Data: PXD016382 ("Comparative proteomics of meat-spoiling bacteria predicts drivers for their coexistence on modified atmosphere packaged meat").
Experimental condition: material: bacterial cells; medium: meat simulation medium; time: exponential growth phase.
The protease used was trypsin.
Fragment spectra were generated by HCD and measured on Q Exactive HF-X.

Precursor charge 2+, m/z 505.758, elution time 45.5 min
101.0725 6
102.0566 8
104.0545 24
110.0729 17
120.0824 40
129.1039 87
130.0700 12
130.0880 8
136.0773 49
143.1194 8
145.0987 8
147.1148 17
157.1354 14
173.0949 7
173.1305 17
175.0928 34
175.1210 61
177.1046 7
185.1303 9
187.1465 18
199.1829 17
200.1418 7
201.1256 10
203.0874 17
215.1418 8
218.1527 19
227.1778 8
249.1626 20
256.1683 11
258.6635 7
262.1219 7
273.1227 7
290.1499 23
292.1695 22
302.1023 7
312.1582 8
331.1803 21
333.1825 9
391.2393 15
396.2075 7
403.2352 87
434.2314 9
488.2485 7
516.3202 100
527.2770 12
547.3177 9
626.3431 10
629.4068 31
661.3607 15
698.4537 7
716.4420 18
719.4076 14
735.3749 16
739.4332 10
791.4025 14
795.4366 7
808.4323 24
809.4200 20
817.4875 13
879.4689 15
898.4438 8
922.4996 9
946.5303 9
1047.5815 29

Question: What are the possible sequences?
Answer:
* MAFNLTDAK - confident, 99%

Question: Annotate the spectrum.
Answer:
* 104.0545 = immonium M
* 120.0824 = immonium F
* 129.1039 = y1-H2O
* 130.0880 = y1-NH3
* 147.1148 = y1
* 175.0928 = a2
* 200.1418 = y2-H2O
* 201.1256 = y2-NH3
* 203.0874 = b2
* 218.1527 = y2
* 331.1803 = y6 2+
* 333.1825 = y3
* 396.2075 = y7-NH3 2+
* 434.2314 = y4
* 547.3177 = y5
* 661.3607 = y6
* 791.4025 = y7-NH3
* 808.4323 = y7
* 879.4689 = y8

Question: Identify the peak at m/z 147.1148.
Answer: The ion y1 gives the peak at m/z 147.1148; it corresponds to the last residue (K), charge 1+.

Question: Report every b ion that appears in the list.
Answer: b2.

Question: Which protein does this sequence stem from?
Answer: Ribosome-recycling factor (frr, A0ABS7V518, Leuconostoc gelidum), residues 1 to 9; it is shared, with other genes numbering 1.

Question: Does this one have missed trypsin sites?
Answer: No missed sites.